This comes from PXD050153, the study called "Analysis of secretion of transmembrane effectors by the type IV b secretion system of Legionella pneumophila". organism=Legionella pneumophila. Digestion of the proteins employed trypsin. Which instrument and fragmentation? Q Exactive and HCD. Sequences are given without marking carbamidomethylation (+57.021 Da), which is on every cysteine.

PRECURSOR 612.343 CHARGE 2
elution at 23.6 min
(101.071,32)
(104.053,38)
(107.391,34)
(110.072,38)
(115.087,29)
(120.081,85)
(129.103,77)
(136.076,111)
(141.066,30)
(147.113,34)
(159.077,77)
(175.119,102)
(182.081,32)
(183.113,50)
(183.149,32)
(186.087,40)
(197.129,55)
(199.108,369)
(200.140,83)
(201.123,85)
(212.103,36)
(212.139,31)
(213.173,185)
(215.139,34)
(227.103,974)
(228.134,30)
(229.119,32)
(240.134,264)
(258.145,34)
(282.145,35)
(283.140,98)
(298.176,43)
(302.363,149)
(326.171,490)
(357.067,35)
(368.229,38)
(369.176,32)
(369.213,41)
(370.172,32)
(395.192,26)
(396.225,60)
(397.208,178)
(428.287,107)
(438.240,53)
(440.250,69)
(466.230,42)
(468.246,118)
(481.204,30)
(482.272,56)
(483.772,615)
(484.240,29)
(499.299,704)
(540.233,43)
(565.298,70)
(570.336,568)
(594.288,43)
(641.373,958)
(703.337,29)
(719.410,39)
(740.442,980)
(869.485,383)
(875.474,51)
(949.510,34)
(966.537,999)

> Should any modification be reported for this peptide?
Yes, it is modified: deamidation on Q5.

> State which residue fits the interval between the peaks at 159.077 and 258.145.
Between the peaks lies a gap of 99.068, matching valine (V), for which the residue mass is 99.068.

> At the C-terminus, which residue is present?
Arginine, written R.

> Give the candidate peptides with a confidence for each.
ASVPQ[+0.9840]VAAPINR [near certain]

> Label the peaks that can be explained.
b2-H2O at 141.07, b2 at 159.08, y1 at 175.12, int. VP at 197.13, int. PQ[+0.9840]-CO at 199.11, int. IN-CO at 200.14, int. Q[+0.9840]V-CO at 201.12, int. PQ[+0.9840] at 227.10, int. IN at 228.13, int. Q[+0.9840]V at 229.12, b3-H2O at 240.13, b3 at 258.15, int. VPQ[+0.9840] at 326.17, int. APIN at 396.23, int. PQ[+0.9840]VA at 397.21, b5-H2O at 466.23, int. PQ[+0.9840]VAA at 468.25, y4-NH3 at 482.27, y9 2+ at 483.77, b5 at 484.24, y4 at 499.30, b6-H2O at 565.30, y5 at 570.34, y6 at 641.37, y7 at 740.44, y8 at 869.49, y9-NH3 at 949.51, y9 at 966.54

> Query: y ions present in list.
y1, y4, y5, y6, y7, y8 and y9.

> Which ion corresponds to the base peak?
Peak at m/z 966.537, assigned y9: the last 9 residues (PQVAAPINR), charge 1+.

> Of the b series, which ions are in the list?
b2, b3 and b5.